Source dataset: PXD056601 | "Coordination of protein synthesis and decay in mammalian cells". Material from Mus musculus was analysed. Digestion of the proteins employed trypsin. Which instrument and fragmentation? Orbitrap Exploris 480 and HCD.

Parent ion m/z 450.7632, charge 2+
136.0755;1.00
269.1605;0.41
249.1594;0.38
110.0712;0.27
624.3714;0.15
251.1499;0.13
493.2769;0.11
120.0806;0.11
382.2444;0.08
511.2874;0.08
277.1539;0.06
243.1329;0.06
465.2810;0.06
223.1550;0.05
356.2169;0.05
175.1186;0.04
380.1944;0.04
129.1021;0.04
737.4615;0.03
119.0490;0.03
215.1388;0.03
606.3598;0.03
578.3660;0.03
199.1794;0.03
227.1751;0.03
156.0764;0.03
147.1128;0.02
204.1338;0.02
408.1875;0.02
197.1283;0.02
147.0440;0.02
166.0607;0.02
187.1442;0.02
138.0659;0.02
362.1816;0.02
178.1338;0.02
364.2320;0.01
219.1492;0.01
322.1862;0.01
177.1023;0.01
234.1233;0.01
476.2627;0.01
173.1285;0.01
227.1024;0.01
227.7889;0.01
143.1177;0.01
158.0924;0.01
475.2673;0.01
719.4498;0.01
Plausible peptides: {"YLLEIHL": "very strong"}
PTMs: none; Calculated mass: 899.5117 Da; Backbone bonds with an ion: 5 of 6; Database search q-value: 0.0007; Protein: Protein mono-ADP-ribosyltransferase PARP3 (Parp3, Q3ULW8); Residues: 527-533; Order not shown by the fragments: H6-L7
Peak identities:
269.1605: y2
382.2444: y3
511.2874: y4
624.3714: y5
737.4615: y6
277.1539: b2
251.1499: y2-H2O
364.2320: y3-H2O
493.2769: y4-H2O
606.3598: y5-H2O
719.4498: y6-H2O
249.1594: a2
199.1794: int(LL-CO)
215.1388: int(LE-CO)
227.1751: int(LL)
243.1329: int(LE)
356.2169: int(LLE)
362.1816: int(EIH-H2O)
380.1944: int(EIH)
110.0712: imm H
136.0755: imm Y